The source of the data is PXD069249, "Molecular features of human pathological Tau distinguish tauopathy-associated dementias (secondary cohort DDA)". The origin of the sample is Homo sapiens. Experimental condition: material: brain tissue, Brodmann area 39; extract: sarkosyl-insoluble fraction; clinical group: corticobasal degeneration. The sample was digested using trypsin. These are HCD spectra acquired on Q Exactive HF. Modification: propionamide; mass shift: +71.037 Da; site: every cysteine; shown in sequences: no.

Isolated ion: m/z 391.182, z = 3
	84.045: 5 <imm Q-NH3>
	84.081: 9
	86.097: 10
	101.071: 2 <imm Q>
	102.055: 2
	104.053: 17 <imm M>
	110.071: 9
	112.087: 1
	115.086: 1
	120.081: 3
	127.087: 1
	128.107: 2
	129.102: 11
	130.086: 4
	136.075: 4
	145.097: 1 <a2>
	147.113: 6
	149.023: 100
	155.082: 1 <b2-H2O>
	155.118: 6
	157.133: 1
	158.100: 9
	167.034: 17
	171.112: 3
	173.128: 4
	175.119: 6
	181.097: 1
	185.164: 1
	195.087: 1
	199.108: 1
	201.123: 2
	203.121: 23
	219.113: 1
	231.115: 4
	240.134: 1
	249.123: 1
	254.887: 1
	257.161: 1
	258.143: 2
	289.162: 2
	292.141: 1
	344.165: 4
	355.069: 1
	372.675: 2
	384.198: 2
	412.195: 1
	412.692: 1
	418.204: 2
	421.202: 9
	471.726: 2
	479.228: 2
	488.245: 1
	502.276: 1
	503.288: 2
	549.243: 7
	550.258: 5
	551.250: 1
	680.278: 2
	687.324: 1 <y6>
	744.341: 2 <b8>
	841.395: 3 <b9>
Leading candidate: TAPSAGMQPQPS (30%); else TRFCEAMDK (5%)
The evidence is split between these peptides.
Neutral mass: 1170.524 Da